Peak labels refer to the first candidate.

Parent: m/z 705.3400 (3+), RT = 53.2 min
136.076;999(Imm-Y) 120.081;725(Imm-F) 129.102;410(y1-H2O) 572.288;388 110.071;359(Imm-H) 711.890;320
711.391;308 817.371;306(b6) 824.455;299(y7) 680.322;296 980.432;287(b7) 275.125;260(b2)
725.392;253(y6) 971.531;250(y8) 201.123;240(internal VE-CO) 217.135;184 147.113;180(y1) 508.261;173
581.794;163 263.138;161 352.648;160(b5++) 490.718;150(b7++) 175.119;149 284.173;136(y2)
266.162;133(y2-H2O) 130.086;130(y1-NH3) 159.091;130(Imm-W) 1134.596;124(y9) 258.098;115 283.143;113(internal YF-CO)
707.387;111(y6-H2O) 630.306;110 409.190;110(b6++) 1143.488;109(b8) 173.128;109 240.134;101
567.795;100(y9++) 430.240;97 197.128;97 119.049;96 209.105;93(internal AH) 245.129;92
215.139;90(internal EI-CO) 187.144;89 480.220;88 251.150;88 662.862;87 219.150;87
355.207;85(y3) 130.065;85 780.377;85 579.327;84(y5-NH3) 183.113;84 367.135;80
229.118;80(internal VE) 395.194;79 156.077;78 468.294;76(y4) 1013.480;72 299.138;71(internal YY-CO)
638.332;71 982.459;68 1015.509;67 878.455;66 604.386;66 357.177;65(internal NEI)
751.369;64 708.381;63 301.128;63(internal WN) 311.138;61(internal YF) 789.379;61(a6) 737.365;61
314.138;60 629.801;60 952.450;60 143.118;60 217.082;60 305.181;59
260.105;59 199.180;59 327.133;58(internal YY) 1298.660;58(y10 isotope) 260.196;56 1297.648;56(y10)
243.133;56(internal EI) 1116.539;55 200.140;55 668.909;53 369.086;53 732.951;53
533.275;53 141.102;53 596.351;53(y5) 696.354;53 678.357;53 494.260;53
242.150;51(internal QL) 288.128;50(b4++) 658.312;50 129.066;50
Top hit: HHWNEIYYFVEQLAHK
Chance of being right: 90%
Mods: none
Formula: C101H136N26O25
Monoisotopic mass: 2113.0170 Da
Precursor mass error: -8.9 ppm
Cleavages seen: 13 of 15
Protein: Anthrax toxin receptor 1 (ANTXR1, Q9H6X2)
Protein positions: 57-72
Organism: Homo sapiens
Precursor neutral mass: 2112.998 Da

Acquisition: Species: Homo sapiens. The experiment used HCD for fragmentation.